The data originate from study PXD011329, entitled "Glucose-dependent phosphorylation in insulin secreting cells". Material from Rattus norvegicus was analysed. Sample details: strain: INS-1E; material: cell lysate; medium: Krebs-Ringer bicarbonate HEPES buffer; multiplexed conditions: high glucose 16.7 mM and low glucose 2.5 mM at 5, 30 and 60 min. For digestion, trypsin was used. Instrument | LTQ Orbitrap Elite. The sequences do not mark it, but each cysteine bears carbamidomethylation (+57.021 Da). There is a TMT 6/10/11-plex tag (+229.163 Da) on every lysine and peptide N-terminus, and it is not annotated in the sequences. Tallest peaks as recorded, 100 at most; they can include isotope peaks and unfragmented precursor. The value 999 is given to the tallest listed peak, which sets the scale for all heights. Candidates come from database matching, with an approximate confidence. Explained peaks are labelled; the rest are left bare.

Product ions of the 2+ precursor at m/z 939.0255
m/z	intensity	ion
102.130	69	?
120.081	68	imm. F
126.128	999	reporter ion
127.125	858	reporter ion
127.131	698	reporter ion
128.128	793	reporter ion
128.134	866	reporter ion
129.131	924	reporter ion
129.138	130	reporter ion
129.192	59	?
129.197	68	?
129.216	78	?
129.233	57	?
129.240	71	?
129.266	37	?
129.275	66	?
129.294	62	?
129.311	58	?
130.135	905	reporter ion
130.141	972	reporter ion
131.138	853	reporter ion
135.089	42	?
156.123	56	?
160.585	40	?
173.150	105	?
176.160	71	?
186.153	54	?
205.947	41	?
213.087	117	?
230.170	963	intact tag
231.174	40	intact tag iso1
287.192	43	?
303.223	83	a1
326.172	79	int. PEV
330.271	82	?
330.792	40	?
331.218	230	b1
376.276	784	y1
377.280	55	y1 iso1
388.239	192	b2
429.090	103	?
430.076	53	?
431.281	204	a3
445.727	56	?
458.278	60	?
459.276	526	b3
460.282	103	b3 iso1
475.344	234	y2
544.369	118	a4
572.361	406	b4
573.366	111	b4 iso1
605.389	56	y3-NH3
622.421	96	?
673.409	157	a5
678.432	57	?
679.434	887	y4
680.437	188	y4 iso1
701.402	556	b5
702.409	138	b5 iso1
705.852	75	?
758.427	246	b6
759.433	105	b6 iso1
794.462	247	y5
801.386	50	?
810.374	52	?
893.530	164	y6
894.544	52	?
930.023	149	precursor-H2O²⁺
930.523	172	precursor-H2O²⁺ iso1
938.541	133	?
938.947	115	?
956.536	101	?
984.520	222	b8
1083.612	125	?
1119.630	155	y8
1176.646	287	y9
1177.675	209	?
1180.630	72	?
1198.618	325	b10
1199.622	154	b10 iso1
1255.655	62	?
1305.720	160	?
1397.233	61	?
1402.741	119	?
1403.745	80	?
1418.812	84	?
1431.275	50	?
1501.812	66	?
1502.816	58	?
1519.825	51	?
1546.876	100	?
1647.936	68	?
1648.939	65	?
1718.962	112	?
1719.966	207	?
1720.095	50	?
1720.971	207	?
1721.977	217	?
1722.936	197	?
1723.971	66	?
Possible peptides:
* TGALEGPEVDGFVK (prob. 99%)
Mods: only the fixed ones
Elemental formula: C79[13C]8H139N17[15N]2O26
Calculated monoisotopic mass: 1876.0348 Da
Error: +0.9 ppm
Share of listed intensity explained: 77%
Cleavages seen: 11 of 13
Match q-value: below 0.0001
Order not shown by the fragments: P7-E8, G11-F12